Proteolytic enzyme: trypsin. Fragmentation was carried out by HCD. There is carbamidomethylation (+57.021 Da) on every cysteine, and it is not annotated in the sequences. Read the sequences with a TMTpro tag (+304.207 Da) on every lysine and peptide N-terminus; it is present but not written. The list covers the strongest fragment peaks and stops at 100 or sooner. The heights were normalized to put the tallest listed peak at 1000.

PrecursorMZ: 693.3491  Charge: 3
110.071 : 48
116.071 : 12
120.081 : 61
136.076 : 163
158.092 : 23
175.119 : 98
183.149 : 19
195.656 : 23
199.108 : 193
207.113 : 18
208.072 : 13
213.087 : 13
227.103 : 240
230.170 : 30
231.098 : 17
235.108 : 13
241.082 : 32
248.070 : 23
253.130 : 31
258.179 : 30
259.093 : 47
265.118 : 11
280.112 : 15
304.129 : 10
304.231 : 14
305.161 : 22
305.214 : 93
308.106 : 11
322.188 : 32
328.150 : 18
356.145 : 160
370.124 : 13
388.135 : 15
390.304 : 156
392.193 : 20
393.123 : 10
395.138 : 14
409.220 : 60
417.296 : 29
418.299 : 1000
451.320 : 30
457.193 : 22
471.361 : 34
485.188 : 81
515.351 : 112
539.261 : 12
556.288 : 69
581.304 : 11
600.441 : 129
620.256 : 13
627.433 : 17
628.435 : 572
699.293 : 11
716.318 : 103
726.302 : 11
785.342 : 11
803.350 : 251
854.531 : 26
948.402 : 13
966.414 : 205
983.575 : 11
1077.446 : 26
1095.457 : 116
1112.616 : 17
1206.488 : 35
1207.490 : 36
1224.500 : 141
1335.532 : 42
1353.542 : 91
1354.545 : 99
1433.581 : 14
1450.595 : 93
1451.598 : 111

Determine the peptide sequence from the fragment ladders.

In neutral form, the 3+ precursor at m/z 693.3491 has a mass of 2077.025 Da.

y series, reading in from the C-terminus, initial value water plus a proton (19.018):
y1 175.119: +156.101 = R
y2 322.188: +147.069 = F
y3 409.220: +87.032 = S
y4 556.288: +147.068 = F
y5 716.318: +160.030 = C(+57.02)
y6 803.350: +87.032 = S
y7 966.414: +163.064 = Y
y8 1095.457: +129.043 = E
y9 1224.500: +129.043 = E
y10 1353.542: +129.042 = E
y11 1450.595: +97.053 = P
Last y ion to whole peptide (MH+): 627.44 = a gap, left open

For the b series, read from the N-terminus and start from a proton (1.007):
b1 418.299: +417.292 = L/I with the terminal +304.21
b2 515.351: +97.052 = P
b3 628.435: +113.084 = L/I
b5 854.531: +226.096 = a gap that could be E + P
b6 983.575: +129.044 = E
b7 1112.616: +129.041 = E

The matching peptide is IPIPEEEYSCFSFR; 2077.015 Da is its calculated mass. These steps cannot tell L from I.

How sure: high
Fragment annotation: [(120.08, "F immonium"), (136.08, "Y immonium"), (158.09, "y(1)-NH3"), (175.12, "y(1)"), (199.11, "PE-CO internal"), (207.11, "FS-CO internal"), (227.10, "PE internal"), (231.10, "EE-CO internal"), (235.11, "FS internal"), (241.08, "EE-H2O internal"), (248.07, "SC internal"), (259.09, "EE internal"), (280.11, "CF-CO internal"), (305.16, "y(2)-NH3"), (305.21, "cleaved tag"), (308.11, "CF internal"), (322.19, "y(2)"), (356.15, "PEE internal"), (370.12, "EEE-H2O internal"), (388.14, "EEE internal"), (390.30, "a(1)"), (392.19, "y(3)-NH3"), (395.14, "SCF internal"), (409.22, "y(3)"), (418.30, "b(1)"), (485.19, "PEEE internal"), (515.35, "b(2)"), (539.26, "y(4)-NH3"), (556.29, "y(4)"), (600.44, "a(3)"), (628.44, "b(3)"), (699.29, "y(5)-NH3"), (716.32, "y(5)"), (785.34, "y(6)-H2O"), (803.35, "y(6)"), (854.53, "b(5)"), (948.40, "y(7)-H2O"), (966.41, "y(7)"), (983.58, "b(6)"), (1077.45, "y(8)-H2O"), (1095.46, "y(8)"), (1112.62, "b(7)"), (1206.49, "y(9)-H2O"), (1207.49, "y(9)-H2O+i"), (1224.50, "y(9)"), (1335.53, "y(10)-H2O"), (1353.54, "y(10)"), (1354.55, "y(10)+i"), (1450.60, "y(11)"), (1451.60, "y(11)+i")]